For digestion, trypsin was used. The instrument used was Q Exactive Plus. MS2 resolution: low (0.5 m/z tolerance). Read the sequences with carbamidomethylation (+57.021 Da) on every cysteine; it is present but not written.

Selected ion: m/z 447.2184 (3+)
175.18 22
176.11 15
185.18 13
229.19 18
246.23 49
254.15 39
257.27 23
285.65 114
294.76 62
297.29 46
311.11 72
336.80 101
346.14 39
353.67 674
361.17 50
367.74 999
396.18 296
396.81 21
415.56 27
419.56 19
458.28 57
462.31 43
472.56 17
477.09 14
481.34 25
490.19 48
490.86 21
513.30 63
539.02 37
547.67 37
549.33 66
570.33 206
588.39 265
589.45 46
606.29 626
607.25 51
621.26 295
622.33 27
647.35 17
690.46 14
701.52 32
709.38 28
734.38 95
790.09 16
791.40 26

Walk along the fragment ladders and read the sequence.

The neutral mass is 1338.633 Da for the 3+ precursor at m/z 447.2184.

From a start of water plus a proton (19.018), the y ions read from the C-terminal end:
y1 175.18: +156.16 = R
y2 246.23: +71.05 = A
y3 361.17: +114.94 = D
y4 462.31: +101.14 = T
y5 549.33: +87.02 = S
y6 606.29: +56.96 = G
From the last y ion up to MH+: 733.35 = a gap of unknown composition

We read the b series from the N-terminus, starting from a proton (1.007):
b2 254.15: +253.14 = maybe P + R; order not shown
b4 458.28: +204.13 = maybe F + G, or G + M(+15.99); order not shown
b5 621.26: +162.98 = Y
b6 734.38: +113.12 = L/I
b7 791.40: +57.02 = G

Partial sequence: <253.14><204.13>YLGSTDAR. I and L are not distinguished.

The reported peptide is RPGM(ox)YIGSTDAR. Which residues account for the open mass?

- RP: calculated 253.154, observed 253.14
- GM(ox): calculated 204.057, observed 204.13
Calculated mass 1338.635 Da; observed 1338.633 Da.

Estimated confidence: 0.98
Annotation: 367.74 = b6^2 | 606.29 = y6 | 396.18 = b7^2 | 621.26 = b5 | 734.38 = b6 | 549.33 = y5 | 458.28 = b4 | 607.25 = y6 isotope | 361.17 = y3 | 246.23 = y2 | 490.19 = b9^2 | 462.31 = y4 | 254.15 = b2 | 547.67 = b10^2 | 622.33 = b5 isotope | 791.40 = b7 | 175.18 = y1